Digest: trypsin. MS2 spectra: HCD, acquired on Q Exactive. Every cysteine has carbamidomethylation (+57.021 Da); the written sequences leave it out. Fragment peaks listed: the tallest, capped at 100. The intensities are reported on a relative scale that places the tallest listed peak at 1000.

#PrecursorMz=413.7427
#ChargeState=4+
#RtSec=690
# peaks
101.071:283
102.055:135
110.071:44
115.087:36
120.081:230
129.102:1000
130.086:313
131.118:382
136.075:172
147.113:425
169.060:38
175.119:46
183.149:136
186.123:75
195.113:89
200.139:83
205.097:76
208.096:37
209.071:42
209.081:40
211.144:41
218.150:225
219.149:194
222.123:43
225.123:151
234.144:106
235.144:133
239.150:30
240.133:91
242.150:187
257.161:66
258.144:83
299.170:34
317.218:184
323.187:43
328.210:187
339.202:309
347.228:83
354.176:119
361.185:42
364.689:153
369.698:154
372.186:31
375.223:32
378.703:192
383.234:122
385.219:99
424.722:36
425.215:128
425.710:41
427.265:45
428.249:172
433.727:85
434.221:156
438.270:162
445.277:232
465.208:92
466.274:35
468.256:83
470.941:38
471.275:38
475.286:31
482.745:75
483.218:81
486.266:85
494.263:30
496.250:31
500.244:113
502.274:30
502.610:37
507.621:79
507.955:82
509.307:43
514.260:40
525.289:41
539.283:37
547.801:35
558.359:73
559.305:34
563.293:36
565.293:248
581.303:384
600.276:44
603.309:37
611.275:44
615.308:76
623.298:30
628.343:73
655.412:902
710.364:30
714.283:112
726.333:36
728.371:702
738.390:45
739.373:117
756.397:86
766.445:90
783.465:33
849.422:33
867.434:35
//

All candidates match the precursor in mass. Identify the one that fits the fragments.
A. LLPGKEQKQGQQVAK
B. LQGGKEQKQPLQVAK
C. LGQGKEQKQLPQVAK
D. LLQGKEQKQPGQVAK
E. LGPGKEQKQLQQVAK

LQGGKEQKQPLQVAK, labeled B.

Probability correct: 0.99
Annotation: 129.102 -> y1-H2O, 655.412 -> y6, 147.113 -> y1, 130.086 -> y1-NH3, 339.202 -> y12^4, 101.071 -> immonium Q, 445.277 -> y4, 218.150 -> y2, 328.210 -> y6^2, 242.150 -> b2, 317.218 -> y3, 428.249 -> y4-NH3, 438.270 -> int(PLQV), 225.123 -> b2-NH3, 102.055 -> immonium E, 385.219 -> int(QKQ), 766.445 -> y7-NH3, 200.139 -> y2-H2O, 558.359 -> y5, 427.265 -> y4-H2O, 509.307 -> int(PLQVA), 514.260 -> int(EQKQ), 471.275 -> y13^3+i, 470.941 -> y13^3, 539.283 -> b10-NH3^2, 547.801 -> b10^2, 466.274 -> b5-H2O, 299.170 -> b3, 783.465 -> y7, 372.186 -> int(GGKE)